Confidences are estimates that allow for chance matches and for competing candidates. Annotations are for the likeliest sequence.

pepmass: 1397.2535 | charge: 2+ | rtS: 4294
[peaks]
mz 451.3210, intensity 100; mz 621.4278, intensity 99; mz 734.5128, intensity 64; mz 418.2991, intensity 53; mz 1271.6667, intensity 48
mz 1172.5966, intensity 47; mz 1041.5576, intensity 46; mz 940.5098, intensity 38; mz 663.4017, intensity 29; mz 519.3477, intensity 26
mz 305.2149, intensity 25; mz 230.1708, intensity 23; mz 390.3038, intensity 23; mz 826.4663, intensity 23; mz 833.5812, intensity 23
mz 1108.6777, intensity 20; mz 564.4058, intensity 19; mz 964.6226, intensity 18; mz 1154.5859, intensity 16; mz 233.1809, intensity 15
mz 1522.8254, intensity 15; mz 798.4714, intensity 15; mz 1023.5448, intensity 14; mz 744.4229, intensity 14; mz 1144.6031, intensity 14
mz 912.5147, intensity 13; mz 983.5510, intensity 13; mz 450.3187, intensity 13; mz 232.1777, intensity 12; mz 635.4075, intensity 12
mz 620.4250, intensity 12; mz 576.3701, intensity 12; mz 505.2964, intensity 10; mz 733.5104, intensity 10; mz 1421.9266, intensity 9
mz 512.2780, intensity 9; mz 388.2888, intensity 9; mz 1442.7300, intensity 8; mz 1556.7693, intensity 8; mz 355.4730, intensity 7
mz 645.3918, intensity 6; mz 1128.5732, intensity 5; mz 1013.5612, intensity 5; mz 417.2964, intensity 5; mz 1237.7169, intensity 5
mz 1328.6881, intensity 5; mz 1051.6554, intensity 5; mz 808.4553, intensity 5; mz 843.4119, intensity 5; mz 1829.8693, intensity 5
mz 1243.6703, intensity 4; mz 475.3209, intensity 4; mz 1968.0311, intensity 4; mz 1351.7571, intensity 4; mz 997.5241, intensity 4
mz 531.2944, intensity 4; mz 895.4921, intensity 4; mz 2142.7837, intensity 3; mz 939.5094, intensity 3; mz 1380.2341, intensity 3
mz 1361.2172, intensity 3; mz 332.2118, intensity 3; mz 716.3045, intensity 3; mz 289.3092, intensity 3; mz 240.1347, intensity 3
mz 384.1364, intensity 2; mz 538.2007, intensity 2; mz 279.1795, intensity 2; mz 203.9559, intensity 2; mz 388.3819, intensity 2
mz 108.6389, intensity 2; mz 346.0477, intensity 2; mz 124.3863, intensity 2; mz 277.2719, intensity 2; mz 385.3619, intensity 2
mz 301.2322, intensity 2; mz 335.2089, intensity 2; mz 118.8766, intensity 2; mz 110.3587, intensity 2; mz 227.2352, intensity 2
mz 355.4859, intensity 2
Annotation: cleaved tag (305.2149) | a1 (390.3038) | b1 (418.2991) | y1 (451.3210) | b2 (519.3477) | y2 (564.4058) | b3 (576.3701) | y3 (621.4278) | a4 (635.4075) | b4-18 (645.3918) | b4 (663.4017) | y4 (734.5128) | a5 (798.4714) | b5-18 (808.4553) | b5 (826.4663) | y5 (833.5812) | a6 (912.5147) | b6 (940.5098) | y6 (964.6226) | a7 (1013.5612) | b7-18 (1023.5448) | b7 (1041.5576) | y7 (1051.6554) | y8 (1108.6777) | a8 (1144.6031) | b8-18 (1154.5859) | b8 (1172.5966) | y9 (1237.7169) | a9 (1243.6703) | b9 (1271.6667) | b10 (1328.6881) | y10 (1351.7571) | b11 (1442.7300) | y12 (1522.8254) | b12 (1556.7693) | b15 (1829.8693) | y16 (1968.0311)
Best hit: (tmtpro)-LTGSYNTMVGNNEGSMVLGLK(tmtpro)
Est. probability: 99%
Mods: a TMTpro tag on the N-terminus and a TMTpro tag on K21; Theoretical neutral mass: 2792.4698 Da; Error: +8.1 ppm; Explained intensity: 78%; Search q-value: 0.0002; Species: Mus musculus; Neutral mass: 2792.492 Da

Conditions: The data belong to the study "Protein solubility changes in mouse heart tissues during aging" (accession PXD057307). Source species: Mus musculus. The study examines how protein solubility changes in mouse heart tissue with aging, profiling soluble and insoluble protein fractions. Samples from different ages were labeled with 18-plex TMT, pooled and fractionated, so each run holds all conditions. Conditions of this sample: material: heart tissue; fraction: 31. Protein cleavage by trypsin. MS2 spectra: HCD, acquired on Q Exactive HF.